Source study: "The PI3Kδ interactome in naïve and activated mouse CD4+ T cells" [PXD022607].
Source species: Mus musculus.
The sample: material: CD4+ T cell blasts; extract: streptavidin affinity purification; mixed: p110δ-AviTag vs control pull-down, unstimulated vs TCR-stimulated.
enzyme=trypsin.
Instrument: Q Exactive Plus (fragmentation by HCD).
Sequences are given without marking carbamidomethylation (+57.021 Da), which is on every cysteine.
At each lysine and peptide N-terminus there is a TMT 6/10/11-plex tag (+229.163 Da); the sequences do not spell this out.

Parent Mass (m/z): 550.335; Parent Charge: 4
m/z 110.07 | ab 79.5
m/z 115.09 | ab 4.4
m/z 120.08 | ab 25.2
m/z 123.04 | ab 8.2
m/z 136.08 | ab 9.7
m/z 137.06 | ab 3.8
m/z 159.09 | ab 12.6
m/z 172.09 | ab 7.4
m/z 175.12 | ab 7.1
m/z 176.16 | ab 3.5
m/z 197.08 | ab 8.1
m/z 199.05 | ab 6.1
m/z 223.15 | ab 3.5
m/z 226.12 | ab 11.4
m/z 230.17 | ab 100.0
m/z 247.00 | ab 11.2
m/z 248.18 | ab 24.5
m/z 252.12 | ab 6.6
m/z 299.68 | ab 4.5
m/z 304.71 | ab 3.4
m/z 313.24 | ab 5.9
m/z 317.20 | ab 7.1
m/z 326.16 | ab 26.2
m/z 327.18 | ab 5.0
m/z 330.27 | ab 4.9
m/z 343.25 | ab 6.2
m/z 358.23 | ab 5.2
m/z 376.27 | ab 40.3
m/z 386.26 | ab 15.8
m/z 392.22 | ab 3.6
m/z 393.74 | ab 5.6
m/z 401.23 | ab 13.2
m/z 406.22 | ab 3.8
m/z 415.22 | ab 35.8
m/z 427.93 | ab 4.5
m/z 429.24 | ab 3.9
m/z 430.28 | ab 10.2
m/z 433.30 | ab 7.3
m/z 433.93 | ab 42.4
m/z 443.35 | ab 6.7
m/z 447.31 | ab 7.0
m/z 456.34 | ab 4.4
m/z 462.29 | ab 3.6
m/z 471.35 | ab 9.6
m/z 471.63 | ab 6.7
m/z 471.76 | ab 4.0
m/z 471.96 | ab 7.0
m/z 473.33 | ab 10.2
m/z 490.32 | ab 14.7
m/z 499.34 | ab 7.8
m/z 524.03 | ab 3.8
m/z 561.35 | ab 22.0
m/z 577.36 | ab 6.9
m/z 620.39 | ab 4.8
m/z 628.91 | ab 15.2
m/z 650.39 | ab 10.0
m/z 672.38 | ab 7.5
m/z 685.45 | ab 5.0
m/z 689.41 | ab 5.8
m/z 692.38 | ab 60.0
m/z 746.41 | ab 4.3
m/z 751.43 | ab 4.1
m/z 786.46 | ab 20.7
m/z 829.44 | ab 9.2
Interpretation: SIFDHIKLPQANK
Assignment confidence: 0.99
Modifications: only the fixed ones; Elemental formula: C93[13C]12H171N22[15N]3O25; Monoisotopic mass: 2197.3192 Da; Cleavages seen: 12 of 12; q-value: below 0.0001; From protein: Bcl-2-associated transcription factor 1 (Bclaf1, Q8K019); Taxon: Mus musculus; Measured neutral mass: 2197.311 Da
Assigned peaks:
110.07 imm. H
120.08 imm. F
226.12 int PQ
230.17 whole tag
317.20 b1+
376.27 y1+
393.74 y5++
406.22 b5-H2O++
415.22 b5++
430.28 b2+
433.93 b7+++
443.35 int IK-CO
471.35 int IK
471.63 b8+++
471.76 b6++
471.96 b8+++ 13C
490.32 y2+
561.35 y3+
577.36 b3+
620.39 y7-NH3++
628.91 y7++
650.39 b7++
672.38 y4-NH3+
685.45 y8++
689.41 y4+
692.38 b4+
786.46 y5+
829.44 b5+